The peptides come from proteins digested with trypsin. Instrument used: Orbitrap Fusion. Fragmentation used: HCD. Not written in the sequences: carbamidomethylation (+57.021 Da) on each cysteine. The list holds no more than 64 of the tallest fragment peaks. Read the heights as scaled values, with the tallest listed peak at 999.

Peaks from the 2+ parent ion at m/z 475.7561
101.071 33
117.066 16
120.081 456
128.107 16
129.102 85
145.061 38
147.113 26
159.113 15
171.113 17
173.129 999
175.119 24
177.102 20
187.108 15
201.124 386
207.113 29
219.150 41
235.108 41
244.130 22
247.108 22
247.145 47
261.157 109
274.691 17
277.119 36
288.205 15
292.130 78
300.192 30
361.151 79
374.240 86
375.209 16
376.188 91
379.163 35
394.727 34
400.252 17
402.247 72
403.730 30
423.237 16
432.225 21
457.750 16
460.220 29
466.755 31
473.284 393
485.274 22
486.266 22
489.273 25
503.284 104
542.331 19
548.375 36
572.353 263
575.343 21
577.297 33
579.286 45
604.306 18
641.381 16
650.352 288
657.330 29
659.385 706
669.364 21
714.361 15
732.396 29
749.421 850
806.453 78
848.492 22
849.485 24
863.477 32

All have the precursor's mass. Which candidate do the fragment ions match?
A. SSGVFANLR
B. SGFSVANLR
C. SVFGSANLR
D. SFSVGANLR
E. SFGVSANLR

Answer: B

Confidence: 0.99
Interpreted peaks:
175.119 y1
288.205 y2
402.247 y3
473.284 y4
572.353 y5
659.385 y6
806.453 y7
403.730 y7 2+
863.477 y8
145.061 b2
292.130 b3
379.163 b4
394.727 y7-H2O 2+
423.237 y8-H2O 2+
361.151 b4-H2O
460.220 b5-H2O
117.066 a2
466.755 p-H2O 2+
120.081 Imm-F